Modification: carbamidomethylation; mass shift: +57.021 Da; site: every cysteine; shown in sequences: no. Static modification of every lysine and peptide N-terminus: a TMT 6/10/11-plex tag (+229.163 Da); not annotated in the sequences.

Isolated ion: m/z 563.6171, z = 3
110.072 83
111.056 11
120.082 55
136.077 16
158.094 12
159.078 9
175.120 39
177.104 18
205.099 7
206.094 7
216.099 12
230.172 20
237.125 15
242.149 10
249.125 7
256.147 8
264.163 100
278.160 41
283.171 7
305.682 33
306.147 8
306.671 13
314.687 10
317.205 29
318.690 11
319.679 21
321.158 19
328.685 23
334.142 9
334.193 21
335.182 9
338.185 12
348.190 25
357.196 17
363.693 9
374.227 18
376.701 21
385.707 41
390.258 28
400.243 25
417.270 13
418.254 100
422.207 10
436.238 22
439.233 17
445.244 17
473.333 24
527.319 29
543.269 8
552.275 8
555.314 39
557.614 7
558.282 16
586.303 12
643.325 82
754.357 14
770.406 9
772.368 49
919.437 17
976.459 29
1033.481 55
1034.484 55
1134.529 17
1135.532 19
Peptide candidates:
1) STHTGGFEGFTYR (firm)
PTMs: only the fixed ones
Formula: C73[13C]4H110N19[15N]O23
Calculated mass: 1687.8157 Da
Precursor mass error: +8.1 ppm
Bond coverage: 12 of 12
From protein: pyridoxal kinase (Dhaf_2653, B8FW67)
Location: 44-56
Observed mass: 1687.829 Da
Order taken from the database: none
Assigned peaks:
110.072 83 imm(H)
111.056 11 ?
120.082 55 imm(F)
136.077 16 imm(Y)
158.094 12 y1-NH3+
159.078 9 int. TG
175.120 39 y1+
177.104 18 int. GF-CO
205.099 7 int. GF
206.094 7 ?
216.099 12 int. TGG
230.172 20 cleaved tag
237.125 15 ?
242.149 10 ?
249.125 7 int. FT
256.147 8 ?
264.163 100 ?
278.160 41 b3++
283.171 7 ?
305.682 33 ?
306.147 8 int. GFT
306.671 13 ?
314.687 10 ?
317.205 29 b1+
318.690 11 ?
319.679 21 b4-H2O++
321.158 19 y2-NH3+
328.685 23 b4++
334.142 9 int. GFE
334.193 21 ?
335.182 9 ?
338.185 12 y2+
348.190 25 b5-H2O++
357.196 17 b5++
363.693 9 ?
374.227 18 ?
376.701 21 b6-H2O++
385.707 41 b6++
390.258 28 a2+
400.243 25 b2-H2O+
417.270 13 ?
418.254 100 b2+
422.207 10 y3-NH3+
436.238 22 ?
439.233 17 y3+
445.244 17 ?
473.333 24 ?
527.319 29 a3+
543.269 8 b9-H2O++
552.275 8 b9++
555.314 39 b3+
557.614 7 p-H2O+++
558.282 16 ?
586.303 12 y4+
643.325 82 y5+
754.357 14 y6-H2O+
770.406 9 b6+
772.368 49 y6+
919.437 17 y7+
976.459 29 y8+
1033.481 55 y9+
1034.484 55 y9+ 13C
1134.529 17 y10+
1135.532 19 y10+ 13C

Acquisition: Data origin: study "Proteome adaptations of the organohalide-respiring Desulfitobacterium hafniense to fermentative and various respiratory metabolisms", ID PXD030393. The sample is from Desulfitobacterium hafniense DCB-2. The sample: strain: DCB-2; material: cells; extract: OFF-Gel peptide fraction; fraction: 09. Protein digestion was performed with trypsin. These are HCD spectra acquired on Orbitrap Fusion Lumos.